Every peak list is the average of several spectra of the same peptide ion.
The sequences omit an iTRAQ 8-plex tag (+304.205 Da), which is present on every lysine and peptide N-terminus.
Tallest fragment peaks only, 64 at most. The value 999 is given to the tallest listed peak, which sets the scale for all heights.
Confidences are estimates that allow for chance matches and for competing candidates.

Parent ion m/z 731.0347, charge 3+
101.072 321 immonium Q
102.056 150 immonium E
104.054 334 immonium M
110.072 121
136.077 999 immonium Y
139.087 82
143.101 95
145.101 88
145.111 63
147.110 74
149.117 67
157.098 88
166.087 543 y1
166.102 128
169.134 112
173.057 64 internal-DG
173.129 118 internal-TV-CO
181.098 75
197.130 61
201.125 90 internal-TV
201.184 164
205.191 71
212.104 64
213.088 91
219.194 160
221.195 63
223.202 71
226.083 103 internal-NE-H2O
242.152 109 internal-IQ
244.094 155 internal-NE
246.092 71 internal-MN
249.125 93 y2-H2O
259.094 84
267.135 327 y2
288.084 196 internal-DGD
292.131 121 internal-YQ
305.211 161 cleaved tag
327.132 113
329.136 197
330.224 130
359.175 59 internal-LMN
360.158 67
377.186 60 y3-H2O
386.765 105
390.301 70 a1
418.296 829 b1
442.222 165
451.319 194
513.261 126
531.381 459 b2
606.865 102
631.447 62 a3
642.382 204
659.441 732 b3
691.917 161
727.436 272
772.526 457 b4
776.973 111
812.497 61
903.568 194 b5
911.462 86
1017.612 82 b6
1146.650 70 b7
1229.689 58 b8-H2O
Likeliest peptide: LIQLMNETVDGDYQTF [confident, 99%]
Mods: only the fixed ones; Chemical formula: C90[13C]7H151N22[15N]O32S; Share of listed intensity explained: 64%; Bond coverage: 9 of 15; Residues the ladder does not order: T8-Q14

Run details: Material from Escherichia coli was analysed. Fragmentation was done with HCD.